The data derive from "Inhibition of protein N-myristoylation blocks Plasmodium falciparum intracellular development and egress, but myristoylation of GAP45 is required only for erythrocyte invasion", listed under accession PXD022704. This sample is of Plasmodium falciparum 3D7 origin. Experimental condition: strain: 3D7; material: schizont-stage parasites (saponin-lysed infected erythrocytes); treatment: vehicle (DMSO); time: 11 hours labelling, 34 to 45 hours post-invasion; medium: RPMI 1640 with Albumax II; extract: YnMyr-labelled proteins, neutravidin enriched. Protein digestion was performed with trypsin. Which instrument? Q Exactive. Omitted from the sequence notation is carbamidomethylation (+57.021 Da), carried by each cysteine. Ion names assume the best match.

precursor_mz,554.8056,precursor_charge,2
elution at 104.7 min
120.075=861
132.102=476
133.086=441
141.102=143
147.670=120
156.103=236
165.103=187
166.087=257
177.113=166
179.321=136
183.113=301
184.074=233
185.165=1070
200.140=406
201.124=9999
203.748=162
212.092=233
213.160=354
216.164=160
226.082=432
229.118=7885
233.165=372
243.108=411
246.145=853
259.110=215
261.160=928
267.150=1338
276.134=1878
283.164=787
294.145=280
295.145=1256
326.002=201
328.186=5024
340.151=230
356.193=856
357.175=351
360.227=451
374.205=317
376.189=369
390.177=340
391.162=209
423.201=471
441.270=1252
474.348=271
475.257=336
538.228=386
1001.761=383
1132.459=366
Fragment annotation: y1 +I at 132.102; y2 +N at 246.145; y3 +Q at 374.205; b2 +DI at 229.118; b3 +V at 328.186; b4 +I at 441.270; y3-H2O at 356.193; y3-NH3 at 357.175; a2 at 201.124; int. IV-CO at 185.165; int. IV at 213.160; int. IF-CO at 233.165; int. QN at 243.108; int. IF at 261.160; int. FF-CO at 267.150; int. FQ at 276.134; int. FF at 295.145; int. VIF at 360.227; int. FQN at 390.177; int. FFQ at 423.201
Hits:
* DIVIFFQNI [99%]
Calculated monoisotopic mass: 1107.5964 Da
Precursor error: +0.2 ppm
Matched intensity: 81%
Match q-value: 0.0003
From protein: Glutamate-rich protein GLURP (PF3D7_1035300, Q8IJ56)
Organism: Plasmodium falciparum
Order taken from the database: D1-I2